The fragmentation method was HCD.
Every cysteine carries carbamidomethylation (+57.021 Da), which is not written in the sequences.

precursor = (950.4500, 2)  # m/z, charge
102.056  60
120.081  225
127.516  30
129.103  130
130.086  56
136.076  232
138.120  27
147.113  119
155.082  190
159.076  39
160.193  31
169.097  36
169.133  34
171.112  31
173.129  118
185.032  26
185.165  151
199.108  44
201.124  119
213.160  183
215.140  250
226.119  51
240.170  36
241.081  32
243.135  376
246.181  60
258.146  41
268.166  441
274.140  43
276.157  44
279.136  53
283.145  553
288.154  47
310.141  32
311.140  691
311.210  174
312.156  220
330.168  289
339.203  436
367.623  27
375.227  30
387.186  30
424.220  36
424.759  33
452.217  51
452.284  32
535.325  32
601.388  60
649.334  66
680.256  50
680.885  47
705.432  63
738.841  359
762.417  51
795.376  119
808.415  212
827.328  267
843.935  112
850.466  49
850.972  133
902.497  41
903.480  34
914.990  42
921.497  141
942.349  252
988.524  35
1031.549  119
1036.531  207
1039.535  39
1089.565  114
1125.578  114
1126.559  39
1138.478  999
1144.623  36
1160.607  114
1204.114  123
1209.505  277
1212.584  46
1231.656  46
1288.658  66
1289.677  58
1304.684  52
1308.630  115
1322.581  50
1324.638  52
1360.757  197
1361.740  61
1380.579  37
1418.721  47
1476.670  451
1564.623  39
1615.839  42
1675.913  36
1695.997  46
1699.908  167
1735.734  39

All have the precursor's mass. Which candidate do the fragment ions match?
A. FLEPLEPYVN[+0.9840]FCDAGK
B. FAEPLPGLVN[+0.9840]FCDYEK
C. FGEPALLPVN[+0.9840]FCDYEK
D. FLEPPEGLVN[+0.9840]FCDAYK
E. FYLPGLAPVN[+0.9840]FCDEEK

Candidate E: FYLPGLAPVN[+0.9840]FCDEEK. b and y ions matched to peaks: 1 for A, 3 for B, 3 for C, 1 for D and 14 for E.

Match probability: 0.99
Matched peaks: imm. E at 102.056, imm. F at 120.081, y1-H2O at 129.103, y1-NH3 at 130.086, imm. Y at 136.076, y1 at 147.113, internal PG at 155.082, internal AP at 169.097, internal GL at 171.112, y2-H2O at 258.146, internal LPG at 268.166, y2 at 276.157, a2 at 283.145, b2 at 311.140, internal PVN[+0.9840] at 312.156, internal PGLA at 339.203, y3-H2O at 387.186, b3 at 424.220, internal PGLAPV at 535.325, y5 at 680.256, y13^2 at 738.841, b7 at 762.417, y14^2 at 795.376, y6 at 827.328, y7 at 942.349, y9 at 1138.478, y10 at 1209.505, y11 at 1322.581, y13 at 1476.670, b15-H2O at 1735.734